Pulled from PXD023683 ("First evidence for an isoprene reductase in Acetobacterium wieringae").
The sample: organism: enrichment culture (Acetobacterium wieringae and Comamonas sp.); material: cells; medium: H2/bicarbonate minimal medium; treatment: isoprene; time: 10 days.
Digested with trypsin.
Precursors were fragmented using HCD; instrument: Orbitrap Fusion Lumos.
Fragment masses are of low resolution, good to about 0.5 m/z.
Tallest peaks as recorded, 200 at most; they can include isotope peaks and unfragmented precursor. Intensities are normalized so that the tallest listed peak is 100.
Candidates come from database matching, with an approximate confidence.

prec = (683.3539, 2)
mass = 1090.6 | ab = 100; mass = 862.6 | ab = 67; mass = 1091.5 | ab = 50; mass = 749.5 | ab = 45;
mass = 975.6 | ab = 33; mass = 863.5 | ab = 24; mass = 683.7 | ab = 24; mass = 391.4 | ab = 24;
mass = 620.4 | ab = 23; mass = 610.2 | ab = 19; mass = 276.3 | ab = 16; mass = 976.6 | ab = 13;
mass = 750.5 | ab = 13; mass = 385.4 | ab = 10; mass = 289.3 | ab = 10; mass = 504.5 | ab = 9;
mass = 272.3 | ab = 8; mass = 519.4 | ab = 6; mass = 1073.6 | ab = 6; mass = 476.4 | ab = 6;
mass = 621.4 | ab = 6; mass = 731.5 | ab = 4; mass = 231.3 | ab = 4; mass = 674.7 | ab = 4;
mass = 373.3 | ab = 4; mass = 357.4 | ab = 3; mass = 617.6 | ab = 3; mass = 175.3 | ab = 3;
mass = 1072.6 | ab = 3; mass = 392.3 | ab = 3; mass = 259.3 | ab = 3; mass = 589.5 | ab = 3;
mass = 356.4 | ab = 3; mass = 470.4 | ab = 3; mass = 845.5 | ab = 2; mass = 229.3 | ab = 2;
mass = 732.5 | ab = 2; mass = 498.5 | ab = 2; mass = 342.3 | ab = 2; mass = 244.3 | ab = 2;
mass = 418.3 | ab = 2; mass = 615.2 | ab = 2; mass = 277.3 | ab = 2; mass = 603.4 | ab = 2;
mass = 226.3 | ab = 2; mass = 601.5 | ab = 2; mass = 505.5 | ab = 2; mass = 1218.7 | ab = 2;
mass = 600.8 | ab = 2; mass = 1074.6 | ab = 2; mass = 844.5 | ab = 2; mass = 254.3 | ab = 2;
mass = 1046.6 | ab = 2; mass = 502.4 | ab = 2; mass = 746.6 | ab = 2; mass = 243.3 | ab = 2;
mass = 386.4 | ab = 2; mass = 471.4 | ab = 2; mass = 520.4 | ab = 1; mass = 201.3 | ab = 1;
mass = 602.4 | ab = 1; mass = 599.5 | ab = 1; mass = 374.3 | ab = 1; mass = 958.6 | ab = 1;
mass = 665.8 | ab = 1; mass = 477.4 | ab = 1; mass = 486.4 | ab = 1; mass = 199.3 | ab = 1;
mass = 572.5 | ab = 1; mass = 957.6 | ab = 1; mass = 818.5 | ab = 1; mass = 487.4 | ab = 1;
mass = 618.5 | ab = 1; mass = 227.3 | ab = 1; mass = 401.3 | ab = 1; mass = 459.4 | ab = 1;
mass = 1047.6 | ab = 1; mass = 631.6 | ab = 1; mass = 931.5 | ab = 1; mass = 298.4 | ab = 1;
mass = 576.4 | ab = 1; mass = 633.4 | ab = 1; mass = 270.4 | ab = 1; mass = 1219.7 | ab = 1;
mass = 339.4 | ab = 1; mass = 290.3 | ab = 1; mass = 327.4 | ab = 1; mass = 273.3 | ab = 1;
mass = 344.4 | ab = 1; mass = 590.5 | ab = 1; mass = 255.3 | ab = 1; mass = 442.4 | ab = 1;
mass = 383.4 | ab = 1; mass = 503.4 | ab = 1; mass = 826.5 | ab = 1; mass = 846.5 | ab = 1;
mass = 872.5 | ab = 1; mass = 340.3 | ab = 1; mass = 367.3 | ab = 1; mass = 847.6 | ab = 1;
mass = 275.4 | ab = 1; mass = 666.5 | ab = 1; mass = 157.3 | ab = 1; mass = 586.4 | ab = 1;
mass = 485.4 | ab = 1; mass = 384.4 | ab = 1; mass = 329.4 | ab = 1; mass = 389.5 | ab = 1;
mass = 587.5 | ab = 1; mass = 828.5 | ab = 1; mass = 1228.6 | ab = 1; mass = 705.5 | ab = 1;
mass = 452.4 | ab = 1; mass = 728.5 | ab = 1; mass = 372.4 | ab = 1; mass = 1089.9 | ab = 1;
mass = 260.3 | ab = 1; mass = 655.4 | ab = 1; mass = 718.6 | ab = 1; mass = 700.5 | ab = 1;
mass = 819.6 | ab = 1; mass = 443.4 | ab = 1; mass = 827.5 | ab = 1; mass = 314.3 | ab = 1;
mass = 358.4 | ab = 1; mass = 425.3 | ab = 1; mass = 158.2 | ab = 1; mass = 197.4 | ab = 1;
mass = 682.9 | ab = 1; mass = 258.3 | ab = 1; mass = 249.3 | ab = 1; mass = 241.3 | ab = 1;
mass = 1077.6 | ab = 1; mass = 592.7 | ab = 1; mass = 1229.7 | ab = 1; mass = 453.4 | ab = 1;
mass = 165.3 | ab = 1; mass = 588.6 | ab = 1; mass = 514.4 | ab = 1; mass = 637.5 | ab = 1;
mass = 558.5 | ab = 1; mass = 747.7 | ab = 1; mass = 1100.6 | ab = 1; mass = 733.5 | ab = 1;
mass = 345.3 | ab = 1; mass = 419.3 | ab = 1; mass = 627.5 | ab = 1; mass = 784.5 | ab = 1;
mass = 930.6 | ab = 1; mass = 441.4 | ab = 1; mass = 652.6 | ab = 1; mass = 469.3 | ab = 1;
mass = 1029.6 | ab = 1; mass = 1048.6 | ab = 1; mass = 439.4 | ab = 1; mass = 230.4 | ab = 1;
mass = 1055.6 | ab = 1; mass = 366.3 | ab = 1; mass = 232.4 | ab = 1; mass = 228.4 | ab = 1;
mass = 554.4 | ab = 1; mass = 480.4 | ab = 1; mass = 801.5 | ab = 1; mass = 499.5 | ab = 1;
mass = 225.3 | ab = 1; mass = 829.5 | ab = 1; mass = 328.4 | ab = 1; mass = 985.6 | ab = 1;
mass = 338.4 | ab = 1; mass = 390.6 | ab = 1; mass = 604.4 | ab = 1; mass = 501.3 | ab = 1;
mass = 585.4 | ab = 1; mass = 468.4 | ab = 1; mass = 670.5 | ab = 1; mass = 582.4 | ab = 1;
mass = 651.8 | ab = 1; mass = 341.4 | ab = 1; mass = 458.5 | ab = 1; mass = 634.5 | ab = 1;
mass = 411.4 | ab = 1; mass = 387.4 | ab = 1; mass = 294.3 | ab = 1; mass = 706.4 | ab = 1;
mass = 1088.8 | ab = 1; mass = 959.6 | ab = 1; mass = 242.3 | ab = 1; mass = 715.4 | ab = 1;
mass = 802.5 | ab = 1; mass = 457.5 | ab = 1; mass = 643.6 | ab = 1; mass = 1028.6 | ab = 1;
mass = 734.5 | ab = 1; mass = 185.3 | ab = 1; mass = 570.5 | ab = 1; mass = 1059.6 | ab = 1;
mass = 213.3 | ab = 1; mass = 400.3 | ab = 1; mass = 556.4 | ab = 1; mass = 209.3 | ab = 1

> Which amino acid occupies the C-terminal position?
R = arginine.

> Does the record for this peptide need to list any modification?
The answer is no.

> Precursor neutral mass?
(m/z − 1.00728) × 2 = 1364.693 Da.

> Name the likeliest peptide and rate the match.
FKDILETTENR [almost certain, 99%]

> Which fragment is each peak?
175.3 = y(1), 289.3 = y(2), 418.3 = y(3), 519.4 = y(4), 620.4 = y(5), 749.5 = y(6), 862.6 = y(7), 975.6 = y(8), 1090.6 = y(9), 610.2 = y(10)²⁺, 276.3 = b(2), 391.4 = b(3), 504.5 = b(4), 617.6 = b(5), 272.3 = y(2)-NH3, 603.4 = y(5)-NH3, 731.5 = y(6)-H2O, 845.5 = y(7)-NH3, 1072.6 = y(9)-H2O, 1073.6 = y(9)-NH3, 259.3 = b(2)-NH3, 373.3 = b(3)-H2O, 476.4 = a(4), 589.5 = a(5), 392.3 = b(3) isotope, 419.3 = y(3) isotope, 505.5 = b(4) isotope, 520.4 = y(4) isotope, 604.4 = y(5)-NH3 isotope, 618.5 = b(5) isotope, 621.4 = y(5) isotope, 750.5 = y(6) isotope, 846.5 = y(7)-NH3 isotope, 863.5 = y(7) isotope, 976.6 = y(8) isotope, 1074.6 = y(9)-NH3 isotope, 1091.5 = y(9) isotope

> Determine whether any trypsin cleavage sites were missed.
1, located after K2.

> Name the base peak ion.
What appears at m/z 1090.6 is y(9), namely the last 9 residues (DILETTENR), charge 1+.

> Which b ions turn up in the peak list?
b2, b3, b4 and b5.